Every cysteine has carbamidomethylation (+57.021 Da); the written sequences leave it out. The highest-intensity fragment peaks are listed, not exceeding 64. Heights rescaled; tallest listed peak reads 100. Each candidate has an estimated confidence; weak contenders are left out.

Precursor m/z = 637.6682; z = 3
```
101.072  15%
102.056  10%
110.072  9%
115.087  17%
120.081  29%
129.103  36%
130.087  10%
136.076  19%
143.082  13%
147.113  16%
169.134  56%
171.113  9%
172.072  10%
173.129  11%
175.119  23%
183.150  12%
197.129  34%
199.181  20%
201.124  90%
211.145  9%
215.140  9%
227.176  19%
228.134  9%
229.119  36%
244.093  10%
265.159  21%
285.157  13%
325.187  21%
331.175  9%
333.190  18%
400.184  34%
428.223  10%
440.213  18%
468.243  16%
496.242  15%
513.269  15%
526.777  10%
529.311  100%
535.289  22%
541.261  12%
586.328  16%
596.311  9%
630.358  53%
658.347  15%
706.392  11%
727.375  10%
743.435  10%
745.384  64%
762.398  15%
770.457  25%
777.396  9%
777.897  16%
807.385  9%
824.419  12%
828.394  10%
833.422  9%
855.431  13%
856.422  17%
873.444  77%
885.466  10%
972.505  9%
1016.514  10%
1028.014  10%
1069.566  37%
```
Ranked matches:
1. DLNGIDLTPVQDTPVASR (prob. 99%)
Modifications: none
Precursor mass error: +4.3 ppm
Share of listed intensity explained: 68%
Backbone bonds with an ion: 11 of 17
Protein match: Axin interactor, dorsalization-associated protein (AIDA, Q96BJ3)
Location: 195-212
Organism: Homo sapiens
Precursor neutral mass: 1909.983 Da
Order not fixed by the main ion series: D1-L2, N3-G4, D6-T8, P14-V15, A16-S17
What each peak is:
```
101.072  15% "imm Q"
102.056  10% "?"
110.072  9% "?"
115.087  17% "?"
120.081  29% "?"
129.103  36% "?"
130.087  10% "?"
136.076  19% "?"
143.082  13% "?"
147.113  16% "?"
169.134  56% "internal-PV-28"
171.113  9% "internal-GI"
172.072  10% "internal-NG"
173.129  11% "?"
175.119  23% "y(1)"
183.150  12% "?"
197.129  34% "internal-PV"
199.181  20% "?"
201.124  90% "a(2)"
211.145  9% "?"
215.140  9% "internal-LT"
227.176  19% "?"
228.134  9% "internal-LN"
229.119  36% "b(2)"
244.093  10% "internal-QD"
265.159  21% "y(5)^2"
285.157  13% "internal-LNG"
325.187  21% "internal-PVQ"
331.175  9% "?"
333.190  18% "y(3)"
400.184  34% "b(4)"
428.223  10% "y(8)-18^2"
440.213  18% "internal-PVQD"
468.243  16% "?"
496.242  15% "b(5)-17"
513.269  15% "b(5)"
526.777  10% "y(10)-17^2"
529.311  100% "y(5)"
535.289  22% "y(10)^2"
541.261  12% "internal-PVQDT"
586.328  16% "?"
596.311  9% "?"
630.358  53% "y(6)"
658.347  15% "?"
706.392  11% "?"
727.375  10% "y(7)-18"
743.435  10% "?"
745.384  64% "y(7)"
762.398  15% "?"
770.457  25% "?"
777.396  9% "?"
777.897  16% "?"
807.385  9% "?"
824.419  12% "b(8)-18"
828.394  10% "?"
833.422  9% "y(16)-17^2"
855.431  13% "y(8)-18"
856.422  17% "y(8)-17"
873.444  77% "y(8)"
885.466  10% "?"
972.505  9% "y(9)"
1016.514  10% "?"
1028.014  10% "?"
1069.566  37% "y(10)"
```

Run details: Material from Homo sapiens was analysed. Recorded for this sample: material: cell line; strain: PEO1. The digest was prepared with trypsin. The experiment used HCD for fragmentation.